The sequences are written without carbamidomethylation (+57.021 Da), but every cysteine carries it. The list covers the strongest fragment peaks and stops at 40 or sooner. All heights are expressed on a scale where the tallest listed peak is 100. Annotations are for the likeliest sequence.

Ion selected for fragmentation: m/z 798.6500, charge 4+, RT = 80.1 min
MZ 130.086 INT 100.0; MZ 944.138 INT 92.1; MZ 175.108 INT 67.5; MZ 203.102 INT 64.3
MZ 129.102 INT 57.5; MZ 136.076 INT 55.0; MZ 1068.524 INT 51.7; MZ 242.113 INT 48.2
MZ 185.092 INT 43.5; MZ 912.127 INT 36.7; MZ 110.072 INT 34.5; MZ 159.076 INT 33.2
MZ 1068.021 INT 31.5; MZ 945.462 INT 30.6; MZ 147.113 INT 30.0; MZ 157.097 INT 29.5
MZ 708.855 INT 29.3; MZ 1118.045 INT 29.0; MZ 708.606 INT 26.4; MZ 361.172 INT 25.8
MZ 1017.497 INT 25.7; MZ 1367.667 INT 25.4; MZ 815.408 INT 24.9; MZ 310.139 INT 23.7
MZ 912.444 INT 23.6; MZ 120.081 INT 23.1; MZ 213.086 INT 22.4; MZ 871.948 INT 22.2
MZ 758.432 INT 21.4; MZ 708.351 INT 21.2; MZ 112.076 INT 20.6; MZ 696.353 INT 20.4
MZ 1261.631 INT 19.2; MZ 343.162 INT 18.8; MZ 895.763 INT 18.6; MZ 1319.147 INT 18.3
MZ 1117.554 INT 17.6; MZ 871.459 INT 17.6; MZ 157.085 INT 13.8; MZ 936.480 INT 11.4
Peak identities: 110.07 imm H | 120.08 imm F | 129.10 y(1)-H2O | 130.09 y(1)-NH3 | 136.08 imm Y | 147.11 y(1) | 159.08 internal-TG | 175.11 a(2) | 185.09 b(2)-H2O | 203.10 b(2) | 213.09 internal-PD | 242.11 b(3)-H2O | 310.14 internal-PPD | 343.16 b(4)-H2O | 361.17 b(4) | 815.41 y(14)++ | 871.95 y(15)++ | 912.13 y(24)+++ | 936.48 y(16)++ | 1068.52 y(18)++ | 1118.05 y(19)++ | 1261.63 y(22)++ | 1319.15 y(23)++ | 1367.67 y(24)++
Ranking:
  TTGTPPDSSLVTYELHSRPEQ[+0.9840]DKFSQAAK: 45%
  TTGTPPDSSLVTYELHSRPEQDKFSQ[+0.9840]AAK: 40%
Positional isomers that this scan does not fully resolve.

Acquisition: Sample origin: Homo sapiens. Experimental condition: material: peripheral blood mononuclear cells; treatment: untreated control; extract: cytoplasmic proteins; method: LC-MS/MS, Q Exactive. Enzyme used for proteolysis: trypsin. Fragmentation used: HCD.